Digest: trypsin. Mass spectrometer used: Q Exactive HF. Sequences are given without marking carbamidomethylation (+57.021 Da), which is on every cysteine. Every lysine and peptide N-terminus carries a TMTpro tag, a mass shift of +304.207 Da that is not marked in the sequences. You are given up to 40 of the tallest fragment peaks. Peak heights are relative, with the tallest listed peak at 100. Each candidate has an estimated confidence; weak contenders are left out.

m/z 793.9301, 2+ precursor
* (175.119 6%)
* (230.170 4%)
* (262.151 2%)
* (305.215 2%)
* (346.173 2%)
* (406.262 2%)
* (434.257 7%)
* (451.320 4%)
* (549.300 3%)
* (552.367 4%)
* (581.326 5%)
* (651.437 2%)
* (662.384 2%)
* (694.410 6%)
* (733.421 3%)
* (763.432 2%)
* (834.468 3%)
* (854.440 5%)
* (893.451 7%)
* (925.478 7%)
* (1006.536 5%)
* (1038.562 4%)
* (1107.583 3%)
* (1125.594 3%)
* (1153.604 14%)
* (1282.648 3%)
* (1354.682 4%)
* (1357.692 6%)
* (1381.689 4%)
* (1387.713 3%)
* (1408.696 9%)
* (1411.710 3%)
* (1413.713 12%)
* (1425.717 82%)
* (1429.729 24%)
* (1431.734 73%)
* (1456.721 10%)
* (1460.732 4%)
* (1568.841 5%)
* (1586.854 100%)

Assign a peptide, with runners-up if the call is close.
1. EFICALSVTSR (prob. 0.99)

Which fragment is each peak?
ion	m/z
prec	1586.85
y10	1153.60
b5	925.48
b1	434.26
y8	893.45
y1	175.12
b3	694.41
b2	581.33
y9	1006.54
b4	854.44
b6	1038.56
b7-H2O	1107.58
y7	733.42
b7	1125.59
y5	549.30
tag ion	305.22
y3-NH3	346.17
a1	406.26
y6	662.38
y2	262.15

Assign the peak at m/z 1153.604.
The ion y10 gives the peak at m/z 1153.604; it corresponds to the last 10 residues (FICALSVTSR), charge 1+.

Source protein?
Hippocalcin-like protein 4 (Hpcal4, P35332), residues 84 to 94 (other genes whose proteins hold it: 1).

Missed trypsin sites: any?
It has none.

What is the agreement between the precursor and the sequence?
Computed m/z 793.9302, giving -0.1 ppm error.